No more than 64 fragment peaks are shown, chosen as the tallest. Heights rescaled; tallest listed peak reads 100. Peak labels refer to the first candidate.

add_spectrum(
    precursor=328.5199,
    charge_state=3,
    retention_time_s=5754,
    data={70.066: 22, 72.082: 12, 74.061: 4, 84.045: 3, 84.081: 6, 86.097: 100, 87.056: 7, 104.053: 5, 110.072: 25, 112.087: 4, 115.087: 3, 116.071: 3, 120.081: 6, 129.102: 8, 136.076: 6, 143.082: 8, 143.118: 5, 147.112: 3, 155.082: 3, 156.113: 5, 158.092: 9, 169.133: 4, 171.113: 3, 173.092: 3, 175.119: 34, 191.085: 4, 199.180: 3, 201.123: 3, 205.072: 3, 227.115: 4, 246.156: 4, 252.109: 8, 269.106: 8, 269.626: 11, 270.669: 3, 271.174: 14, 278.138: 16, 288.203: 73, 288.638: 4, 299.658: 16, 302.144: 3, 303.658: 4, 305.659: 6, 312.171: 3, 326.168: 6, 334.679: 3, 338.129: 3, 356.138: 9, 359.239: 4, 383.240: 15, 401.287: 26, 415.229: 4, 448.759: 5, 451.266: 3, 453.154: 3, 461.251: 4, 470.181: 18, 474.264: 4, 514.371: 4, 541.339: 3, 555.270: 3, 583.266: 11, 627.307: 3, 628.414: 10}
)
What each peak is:
| m/z | ion |
|---|---|
| 86.097 | immonium L/I |
| 87.056 | immonium N |
| 104.053 | immonium M |
| 110.072 | immonium H |
| 112.087 | immonium R-NH3 |
| 158.092 | y1-NH3+ |
| 175.119 | y1+ |
| 191.085 | a2+ |
| 252.109 | int. HN |
| 269.106 | int. MH |
| 271.174 | y2-NH3+ |
| 288.203 | y2+ |
| 338.129 | b3-H2O+ |
| 356.138 | b3+ |
| 383.240 | y6++ |
| 401.287 | y3+ |
| 448.759 | y7++ |
| 453.154 | b4-NH3+ |
| 470.181 | b4+ |
| 514.371 | y4+ |
| 555.270 | a5+ |
| 583.266 | b5+ |
| 628.414 | y5+ |
Ranking:
1. SMHNLLLR - 0.99
Modifications: none
Elemental formula: C42H74N14O11S
Monoisotopic mass: 982.5382 Da
Share of listed intensity explained: 64%
Cleavages seen: 7 of 7
Neutral mass: 982.538 Da
Peptide ends: one end was not made by the enzyme
Stretches of unproven order: none

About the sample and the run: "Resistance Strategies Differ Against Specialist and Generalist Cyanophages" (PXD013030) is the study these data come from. Sample details: organism: Synechococcus; treatment: cyanophage infection. Digestion protease: trypsin. Spectra were recorded on Q Exactive using HCD fragmentation.